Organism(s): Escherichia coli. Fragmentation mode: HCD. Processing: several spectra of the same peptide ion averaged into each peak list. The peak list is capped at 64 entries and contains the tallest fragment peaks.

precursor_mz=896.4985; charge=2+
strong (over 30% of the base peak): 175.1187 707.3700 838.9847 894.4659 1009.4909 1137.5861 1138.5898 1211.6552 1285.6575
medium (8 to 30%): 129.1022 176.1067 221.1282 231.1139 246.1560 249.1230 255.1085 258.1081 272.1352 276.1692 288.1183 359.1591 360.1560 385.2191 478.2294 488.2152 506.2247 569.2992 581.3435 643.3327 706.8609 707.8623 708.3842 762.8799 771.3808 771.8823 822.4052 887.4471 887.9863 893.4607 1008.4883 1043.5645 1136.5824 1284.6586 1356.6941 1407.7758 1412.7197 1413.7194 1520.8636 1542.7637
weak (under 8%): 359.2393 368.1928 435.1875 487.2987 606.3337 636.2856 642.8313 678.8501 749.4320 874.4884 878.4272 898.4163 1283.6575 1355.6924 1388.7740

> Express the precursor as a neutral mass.
1790.982 Da, obtained as 2 × (m/z − 1.00728).

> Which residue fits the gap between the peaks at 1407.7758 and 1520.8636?
The difference is 113.0878, which corresponds to leucine or isoleucine (L/I), residue mass 113.0841.

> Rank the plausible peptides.
DRLPVPAPMAVGAIQTR
Reliability: secure, 99%

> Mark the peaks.
175.1187	y1
255.1085	b2-NH3
272.1352	b2
276.1692	y2
368.1928	b3-NH3
385.2191	b3
581.3435	b5
606.3337	y12^2+
749.4320	b7
838.9847	y16^2+
887.9863	precursor-NH3^2+
1043.5645	y10
1211.6552	y12
1388.7740	b14
1407.7758	y14
1520.8636	y15

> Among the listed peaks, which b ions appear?
b2, b3, b5, b7 and b14.